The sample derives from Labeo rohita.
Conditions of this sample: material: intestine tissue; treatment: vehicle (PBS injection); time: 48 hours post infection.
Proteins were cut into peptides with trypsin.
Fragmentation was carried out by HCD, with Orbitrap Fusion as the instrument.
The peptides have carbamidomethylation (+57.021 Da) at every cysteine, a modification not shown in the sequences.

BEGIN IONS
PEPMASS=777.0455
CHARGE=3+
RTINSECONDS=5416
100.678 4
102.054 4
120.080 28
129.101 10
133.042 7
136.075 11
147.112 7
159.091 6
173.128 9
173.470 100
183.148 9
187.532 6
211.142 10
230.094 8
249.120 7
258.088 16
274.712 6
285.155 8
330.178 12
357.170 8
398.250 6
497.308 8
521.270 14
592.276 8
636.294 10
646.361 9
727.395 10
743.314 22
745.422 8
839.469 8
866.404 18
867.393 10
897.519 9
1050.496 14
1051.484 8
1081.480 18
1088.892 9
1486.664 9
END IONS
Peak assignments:
147.112,y1
521.270,y4
636.294,y5
866.404,y7
1081.480,y9
743.314,y12 2+
249.120,b2
646.361,b6
745.422,b7
129.101,y1-H2O
330.178,b3-H2O
285.155,internal GQV
102.054,imm(E)
120.080,imm(F)
133.042,imm(C(cam))
Putative peptide: FTVLGQVVPCFSQETDTCLK
Certainty: fairly high
PTMs: only the fixed ones
Molecular formula: C102H161N25O33S2
Intensity explained: 38%